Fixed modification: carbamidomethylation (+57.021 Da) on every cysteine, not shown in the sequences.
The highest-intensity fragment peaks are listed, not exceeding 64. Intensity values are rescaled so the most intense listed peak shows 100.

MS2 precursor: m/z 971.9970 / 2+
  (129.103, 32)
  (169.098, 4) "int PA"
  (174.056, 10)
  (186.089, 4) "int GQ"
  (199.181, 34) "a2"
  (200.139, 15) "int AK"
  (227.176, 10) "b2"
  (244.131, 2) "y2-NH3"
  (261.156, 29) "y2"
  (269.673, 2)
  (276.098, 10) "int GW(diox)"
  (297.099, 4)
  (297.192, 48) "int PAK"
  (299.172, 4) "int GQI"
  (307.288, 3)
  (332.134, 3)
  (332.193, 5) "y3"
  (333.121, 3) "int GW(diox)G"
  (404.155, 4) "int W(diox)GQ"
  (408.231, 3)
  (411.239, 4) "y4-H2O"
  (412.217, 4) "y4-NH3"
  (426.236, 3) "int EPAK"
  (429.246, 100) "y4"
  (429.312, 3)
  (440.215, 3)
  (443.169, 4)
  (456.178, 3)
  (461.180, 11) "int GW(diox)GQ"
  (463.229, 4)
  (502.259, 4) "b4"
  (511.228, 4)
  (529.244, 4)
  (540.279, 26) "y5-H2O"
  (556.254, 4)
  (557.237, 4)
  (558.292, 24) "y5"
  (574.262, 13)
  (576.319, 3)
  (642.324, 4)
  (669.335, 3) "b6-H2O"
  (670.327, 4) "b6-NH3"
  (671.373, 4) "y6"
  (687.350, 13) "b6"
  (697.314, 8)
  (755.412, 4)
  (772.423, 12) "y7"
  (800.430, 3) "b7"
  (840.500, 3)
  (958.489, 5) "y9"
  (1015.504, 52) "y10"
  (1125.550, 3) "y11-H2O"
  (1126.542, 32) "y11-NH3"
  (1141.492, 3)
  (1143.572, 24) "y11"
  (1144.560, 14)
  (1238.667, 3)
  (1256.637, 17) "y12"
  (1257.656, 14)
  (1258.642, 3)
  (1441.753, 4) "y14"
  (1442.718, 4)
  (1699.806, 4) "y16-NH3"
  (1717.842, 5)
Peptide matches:
1) LIGW(diox)GQIQGGETIEPAKN: 0.90
Modified residues: dioxidation on W4
Elemental formula: C85H135N23O29
Bond coverage: 12 of 17
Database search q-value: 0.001
Measured neutral mass: 1941.979 Da

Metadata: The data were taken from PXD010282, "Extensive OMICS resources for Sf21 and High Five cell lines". The study covers Spodoptera frugiperda and Trichoplusia ni. Digestion of the proteins employed trypsin. Where isotope peaks gave a fragment's charge, it was converted to its singly charged m/z.